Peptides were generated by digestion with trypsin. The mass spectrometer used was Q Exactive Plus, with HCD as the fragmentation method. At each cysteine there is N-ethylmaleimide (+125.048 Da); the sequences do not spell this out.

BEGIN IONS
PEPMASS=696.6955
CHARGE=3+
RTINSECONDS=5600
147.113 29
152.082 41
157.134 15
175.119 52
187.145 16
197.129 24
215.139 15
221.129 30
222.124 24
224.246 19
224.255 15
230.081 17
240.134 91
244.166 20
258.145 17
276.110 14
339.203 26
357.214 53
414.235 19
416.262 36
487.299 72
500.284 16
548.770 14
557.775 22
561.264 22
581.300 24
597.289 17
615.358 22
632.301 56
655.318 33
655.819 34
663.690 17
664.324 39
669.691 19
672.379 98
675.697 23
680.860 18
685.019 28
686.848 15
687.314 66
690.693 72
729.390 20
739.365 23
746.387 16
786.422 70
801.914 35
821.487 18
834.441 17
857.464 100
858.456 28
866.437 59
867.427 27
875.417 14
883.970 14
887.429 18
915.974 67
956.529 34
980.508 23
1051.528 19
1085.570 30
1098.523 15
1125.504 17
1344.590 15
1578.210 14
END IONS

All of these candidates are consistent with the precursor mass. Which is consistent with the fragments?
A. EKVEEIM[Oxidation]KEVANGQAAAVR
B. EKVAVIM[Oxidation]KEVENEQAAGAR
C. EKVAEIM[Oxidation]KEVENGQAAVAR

Choose A, EKVEEIM[Oxidation]KEVANGQAAAVR.

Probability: 99%
Fragment matches: y1 = 175.119, b2-H2O = 240.134, b2 = 258.145, b3-H2O = 339.203, b3 = 357.214, y4 = 416.262, y5 = 487.299, b9-H2O++ = 557.775, b5-H2O = 597.289, y6 = 615.358, y7 = 672.379, y13++ = 680.860, parent-H2O+++ = 690.693, y8 = 786.422, y15++ = 801.914, y16-CH4SO++ = 834.441, y9 = 857.464, y16++ = 866.437, b7 = 875.417, y17-CH4SO++ = 883.970, y17++ = 915.974, y10 = 956.529, y11 = 1085.570